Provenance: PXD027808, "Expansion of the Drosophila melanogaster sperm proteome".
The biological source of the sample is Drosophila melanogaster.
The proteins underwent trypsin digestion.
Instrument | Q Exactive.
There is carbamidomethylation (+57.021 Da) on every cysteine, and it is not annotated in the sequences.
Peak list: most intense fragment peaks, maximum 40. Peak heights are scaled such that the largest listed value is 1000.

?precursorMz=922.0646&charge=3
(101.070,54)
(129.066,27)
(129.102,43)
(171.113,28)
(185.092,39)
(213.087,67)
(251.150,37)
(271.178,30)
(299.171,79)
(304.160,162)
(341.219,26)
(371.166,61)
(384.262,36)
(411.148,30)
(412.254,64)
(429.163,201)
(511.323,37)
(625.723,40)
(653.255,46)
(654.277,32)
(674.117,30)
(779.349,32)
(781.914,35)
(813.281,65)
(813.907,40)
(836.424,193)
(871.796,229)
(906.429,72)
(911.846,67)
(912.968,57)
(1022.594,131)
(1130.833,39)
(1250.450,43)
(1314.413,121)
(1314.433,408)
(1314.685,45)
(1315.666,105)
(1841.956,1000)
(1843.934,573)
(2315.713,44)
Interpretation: GAGLIVVQGQVPDTDPDCECSM[+15.9949]DER, highly likely, 90%
PTMs: oxidation on M22; Calculated monoisotopic mass: 2763.1786 Da; Mass error: -2.4 ppm; Matched intensity: 35%; Cleavages seen: 9 of 24; Order taken from the database: G1-A2, G3-L4, V7-V11, P12-D15, P16-E19, S21-D23, E24-R25
Identified fragments:
  1314.433 y10
  871.796 y14(2+)
  429.163 internal PDTD
  304.160 y2
  1022.594 b11
  299.171 b4
  813.281 y6
  412.254 b5
  101.070 a2
  653.255 y5
  511.323 b6
  384.262 a5
  271.178 a4
  129.066 b2